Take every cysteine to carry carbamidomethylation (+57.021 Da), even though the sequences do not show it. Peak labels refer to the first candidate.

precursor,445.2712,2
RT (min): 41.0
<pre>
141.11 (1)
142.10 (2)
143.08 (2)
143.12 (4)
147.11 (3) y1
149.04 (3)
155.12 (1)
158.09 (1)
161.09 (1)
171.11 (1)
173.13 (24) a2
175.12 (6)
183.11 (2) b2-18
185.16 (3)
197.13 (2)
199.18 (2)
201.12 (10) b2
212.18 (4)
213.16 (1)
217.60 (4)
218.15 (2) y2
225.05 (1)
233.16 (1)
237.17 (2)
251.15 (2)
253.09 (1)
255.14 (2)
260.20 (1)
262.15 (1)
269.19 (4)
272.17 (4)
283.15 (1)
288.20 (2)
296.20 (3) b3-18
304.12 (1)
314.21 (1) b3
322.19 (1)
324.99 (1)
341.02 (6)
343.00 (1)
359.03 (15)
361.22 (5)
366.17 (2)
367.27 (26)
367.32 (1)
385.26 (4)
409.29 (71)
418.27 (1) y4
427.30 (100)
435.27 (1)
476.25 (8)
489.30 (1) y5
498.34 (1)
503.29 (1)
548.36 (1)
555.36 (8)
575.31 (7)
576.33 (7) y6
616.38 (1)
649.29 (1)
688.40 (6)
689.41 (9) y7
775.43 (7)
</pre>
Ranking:
1. SLLSASLAK [secure]
Precursor mass error: -0.2 ppm; Backbone bonds with an ion: 6 of 8; Species: Bos taurus; Observed mass: 888.528 Da; Residues the ladder does not order: S1-L2, S6-L7
Apparently also in the isolation window: LSLVDVSR [z=2] - 175.12 -> y1, 262.15 -> y2, 361.22 -> y3, 476.25 -> y4, 575.31 -> y5, 688.40 -> y6, 775.43 -> y7

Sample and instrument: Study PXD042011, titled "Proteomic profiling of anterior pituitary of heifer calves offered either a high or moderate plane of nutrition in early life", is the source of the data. Origin (species): Bos taurus. Proteolysis was carried out with trypsin. Instrument: Q Exactive HF (fragmentation by HCD).